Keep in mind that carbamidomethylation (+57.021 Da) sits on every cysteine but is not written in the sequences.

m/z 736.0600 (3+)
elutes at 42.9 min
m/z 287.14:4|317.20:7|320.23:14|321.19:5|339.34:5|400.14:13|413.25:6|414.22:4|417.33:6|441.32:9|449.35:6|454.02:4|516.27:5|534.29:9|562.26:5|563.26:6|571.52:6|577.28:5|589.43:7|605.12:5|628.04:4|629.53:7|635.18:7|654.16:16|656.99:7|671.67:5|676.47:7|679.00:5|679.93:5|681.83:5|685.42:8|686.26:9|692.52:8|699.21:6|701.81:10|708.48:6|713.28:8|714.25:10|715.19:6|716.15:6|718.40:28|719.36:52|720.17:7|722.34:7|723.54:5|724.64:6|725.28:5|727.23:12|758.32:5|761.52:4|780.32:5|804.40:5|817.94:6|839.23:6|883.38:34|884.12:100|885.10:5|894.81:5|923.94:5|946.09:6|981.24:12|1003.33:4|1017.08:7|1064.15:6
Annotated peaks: 317.20 y3 | 804.40 y7 | 883.38 y16++ | 654.16 y18+++ | 441.32 b4 | 722.34 b7 | 701.81 b13++ | 981.24 b18++ | 686.26 y6-NH3 | 685.42 y12++ or y6-H2O
Plausible peptides: {"FVGHPLADQVPLQTDRDAAR": 0.90}
Formula: C96H152N30O30 | Error: +13.2 ppm | Matched intensity: 19% | Backbone bonds with an ion: 6 of 19 | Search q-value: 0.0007 | Observed mass: 2205.158 Da | Residues whose order the peaks leave open: F1-V2, G3-H4, P5-A7, D8-Q13, T14-D17, A19-R20

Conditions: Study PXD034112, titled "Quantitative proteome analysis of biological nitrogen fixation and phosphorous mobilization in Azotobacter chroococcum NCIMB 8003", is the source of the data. Conditions of this sample: organism: Azotobacter chroococcum; strain: NCIMB 8003; material: cells. Digestion of the proteins employed trypsin. Run on Orbitrap Fusion, fragmented with CID. Low-resolution MS/MS; allow 0.5 m/z on fragment masses.